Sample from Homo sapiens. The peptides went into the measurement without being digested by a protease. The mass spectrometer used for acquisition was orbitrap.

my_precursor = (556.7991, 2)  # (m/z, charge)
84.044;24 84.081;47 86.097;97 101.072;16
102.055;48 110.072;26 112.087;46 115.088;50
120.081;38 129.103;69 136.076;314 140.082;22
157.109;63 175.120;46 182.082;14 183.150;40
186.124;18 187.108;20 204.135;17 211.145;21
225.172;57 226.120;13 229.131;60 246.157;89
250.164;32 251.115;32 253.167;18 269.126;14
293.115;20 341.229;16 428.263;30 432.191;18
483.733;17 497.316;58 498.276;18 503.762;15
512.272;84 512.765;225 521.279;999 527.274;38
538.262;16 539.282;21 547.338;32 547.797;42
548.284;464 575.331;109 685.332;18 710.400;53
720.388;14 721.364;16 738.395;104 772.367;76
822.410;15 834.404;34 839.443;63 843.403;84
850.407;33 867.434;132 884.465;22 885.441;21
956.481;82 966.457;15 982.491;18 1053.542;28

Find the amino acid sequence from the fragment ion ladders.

In neutral form, the 2+ precursor at m/z 556.7991 has a mass of 1111.584 Da.

Reading the y ions from the C-terminus, with water plus a proton (19.018) as the start:
y2 246.157: +227.139 = possibly A + R, or L/I + N, or Q + V (order not shown)
y4 538.262: +292.105 = possibly E + Y (order not shown)
y5 685.332: +147.070 = F
y6 772.367: +87.035 = S
y7 843.403: +71.036 = A
y8 956.481: +113.078 = L/I
From the end of the y ladder to the whole peptide (MH+): 156.11 = R

The b-ion series, read from the N-terminus, with a start of 1.007 (one proton):
b 341.229: +340.222 = residues left unassigned
b 428.263: +87.034 = S
b 575.331: +147.068 = F
b 738.395: +163.064 = Y
b 867.434: +129.039 = E
Difference between MH+ less water and the last b ion: 227.15 = possibly A + R, or K + V, or L/I + N, or Q + V (order not shown)

These steps get as far as RLASFYE[227.139], leaving the gaps open. L is written for L/I.

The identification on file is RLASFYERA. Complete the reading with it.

RA weighs 227.138, for the gap of 227.139.
The whole peptide comes to 1111.577 Da, against 1111.584 measured.

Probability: 0.99
Peak labels: 84.044 E-H2O immonium | 86.097 L/I immonium | 102.055 E immonium | 112.087 R-NH3 immonium | 120.081 F immonium | 136.076 Y immonium | 229.131 y_2-NH3 | 246.157 y_2 | 253.167 b_2-NH3 | 293.115 YE internal | 341.229 b_3 | 428.263 b_4 | 503.762 b_8-NH3(2+) | 512.272 b_8(2+) | 538.262 y_4 | 547.338 a_5 | 547.797 prec-H2O(2+) | 548.284 prec-NH3(2+) | 575.331 b_5 | 685.332 y_5 | 710.400 a_6 | 720.388 b_6-H2O | 721.364 b_6-NH3 | 738.395 b_6 | 772.367 y_6 | 839.443 a_7 | 843.403 y_7 | 850.407 b_7-NH3 | 867.434 b_7 | 956.481 y_8